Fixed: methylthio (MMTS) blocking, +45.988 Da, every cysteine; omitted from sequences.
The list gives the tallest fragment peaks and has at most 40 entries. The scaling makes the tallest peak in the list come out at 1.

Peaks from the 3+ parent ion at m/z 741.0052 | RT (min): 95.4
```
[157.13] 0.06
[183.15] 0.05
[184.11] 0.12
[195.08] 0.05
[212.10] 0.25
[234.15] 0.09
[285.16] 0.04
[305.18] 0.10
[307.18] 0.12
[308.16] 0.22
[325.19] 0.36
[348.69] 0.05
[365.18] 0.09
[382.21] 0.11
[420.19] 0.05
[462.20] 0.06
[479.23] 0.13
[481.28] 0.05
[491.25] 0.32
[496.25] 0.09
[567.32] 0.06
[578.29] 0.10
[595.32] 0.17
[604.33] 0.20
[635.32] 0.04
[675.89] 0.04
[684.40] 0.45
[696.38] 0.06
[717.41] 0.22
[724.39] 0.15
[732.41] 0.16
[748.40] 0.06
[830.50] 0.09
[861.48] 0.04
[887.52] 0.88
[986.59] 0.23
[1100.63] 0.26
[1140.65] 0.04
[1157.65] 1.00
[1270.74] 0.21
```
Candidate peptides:
  AISYCHETMTGWVHDVLGR (uncertain)
Neutral mass: 2219.994 Da
Labelled peaks: a2 (157.13); y6^2 (348.69); y6 (696.38)
Probable second peptide in the scan: NPLGNVGLLIGEASK (2+), giving b2 (212.10); y2 (234.15); y3 (305.18); b3 (325.19); b4 (382.21); y5 (491.25); b5 (496.25); b6 (595.32); y6 (604.33); y7 (717.41); y8 (830.50); y9 (887.52); y10 (986.59); y11 (1100.63); y12 (1157.65); y13 (1270.74)

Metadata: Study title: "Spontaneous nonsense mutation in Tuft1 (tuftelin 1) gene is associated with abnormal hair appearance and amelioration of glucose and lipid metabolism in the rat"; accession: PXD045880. Sample source (organism): Rattus norvegicus. The digestion used trypsin. Instrument: Orbitrap Exploris 480 (fragmentation by HCD).